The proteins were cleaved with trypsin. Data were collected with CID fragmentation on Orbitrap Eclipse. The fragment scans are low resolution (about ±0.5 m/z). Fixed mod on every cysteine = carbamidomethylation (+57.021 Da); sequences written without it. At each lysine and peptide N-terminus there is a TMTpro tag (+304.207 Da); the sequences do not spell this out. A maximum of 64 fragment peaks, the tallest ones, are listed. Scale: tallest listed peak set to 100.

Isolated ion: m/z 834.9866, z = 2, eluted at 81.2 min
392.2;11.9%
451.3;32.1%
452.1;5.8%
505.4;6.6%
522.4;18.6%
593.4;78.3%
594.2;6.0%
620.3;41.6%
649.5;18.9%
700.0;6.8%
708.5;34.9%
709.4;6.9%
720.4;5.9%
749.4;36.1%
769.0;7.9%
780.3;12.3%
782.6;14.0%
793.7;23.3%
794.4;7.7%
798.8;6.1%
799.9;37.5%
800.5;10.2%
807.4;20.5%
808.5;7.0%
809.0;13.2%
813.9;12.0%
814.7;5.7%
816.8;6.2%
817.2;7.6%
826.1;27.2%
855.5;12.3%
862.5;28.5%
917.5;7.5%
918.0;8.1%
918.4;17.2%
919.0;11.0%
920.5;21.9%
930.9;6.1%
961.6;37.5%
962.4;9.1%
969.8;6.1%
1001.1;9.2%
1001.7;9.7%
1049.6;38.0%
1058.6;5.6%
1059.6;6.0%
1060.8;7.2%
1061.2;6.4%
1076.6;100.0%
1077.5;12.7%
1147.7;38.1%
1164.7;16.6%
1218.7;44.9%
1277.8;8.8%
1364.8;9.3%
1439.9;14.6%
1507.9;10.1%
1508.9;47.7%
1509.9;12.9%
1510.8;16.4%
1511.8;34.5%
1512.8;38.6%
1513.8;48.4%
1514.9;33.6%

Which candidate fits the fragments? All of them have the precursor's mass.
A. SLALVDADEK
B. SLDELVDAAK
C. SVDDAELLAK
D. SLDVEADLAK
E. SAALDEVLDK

B
The b and y ions that match come to 6 for A, 18 for B, 6 for C, 11 for D and 4 for E.

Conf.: 99%
Labelled peaks:
1076.6  b7
593.4  y3
1218.7  b9
620.3  b3
1147.7  b8
1049.6  y7
961.6  b6
749.4  b4
708.5  y4
451.3  y1
862.5  b5
826.1  p-H2O^2+
920.5  y6
807.4  y5
522.4  y2
1164.7  y8
1077.5  b7 iso1
392.2  b1
962.4  b6 iso1
1277.8  y9
808.5  y5 iso1
709.4  y4 iso1
1059.6  b7-NH3
1058.6  b7-H2O